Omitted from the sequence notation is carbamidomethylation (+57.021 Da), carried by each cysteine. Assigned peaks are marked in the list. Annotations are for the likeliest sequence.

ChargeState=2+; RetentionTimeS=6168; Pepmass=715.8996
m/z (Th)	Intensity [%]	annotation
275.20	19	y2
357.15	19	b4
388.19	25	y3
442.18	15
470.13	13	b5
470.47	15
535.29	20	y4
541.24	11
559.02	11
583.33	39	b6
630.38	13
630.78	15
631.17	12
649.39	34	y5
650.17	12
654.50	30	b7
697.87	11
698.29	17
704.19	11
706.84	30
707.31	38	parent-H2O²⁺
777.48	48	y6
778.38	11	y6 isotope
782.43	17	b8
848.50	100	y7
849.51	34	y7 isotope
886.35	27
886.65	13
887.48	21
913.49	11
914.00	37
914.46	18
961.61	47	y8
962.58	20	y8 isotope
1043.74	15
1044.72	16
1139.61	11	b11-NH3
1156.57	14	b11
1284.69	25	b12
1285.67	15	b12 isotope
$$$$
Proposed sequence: ALGDILAQNFIQK - 99%
Elemental formula: C65H107N17O19; Calculated monoisotopic mass: 1429.7929 Da; Intensity explained: 64%; Cleavages seen: 9 of 12; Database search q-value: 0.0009; Taxon: Prymnesium parvum; Peptide ends: one end was not made by the enzyme

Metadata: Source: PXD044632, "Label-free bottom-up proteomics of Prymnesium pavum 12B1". Taxon: Prymnesium parvum. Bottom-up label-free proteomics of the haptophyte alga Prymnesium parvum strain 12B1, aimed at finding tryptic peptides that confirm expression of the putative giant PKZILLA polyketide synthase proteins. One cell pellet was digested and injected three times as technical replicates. Experimental condition: strain: 12B1; material: lyophilized cell pellet; extract: tryptic peptides (urea/SDS lysate). Proteins were subjected to digestion with trypsin. MS instrument: Orbitrap Fusion | fragmentation: CID. The fragment scans are low resolution (about ±0.5 m/z).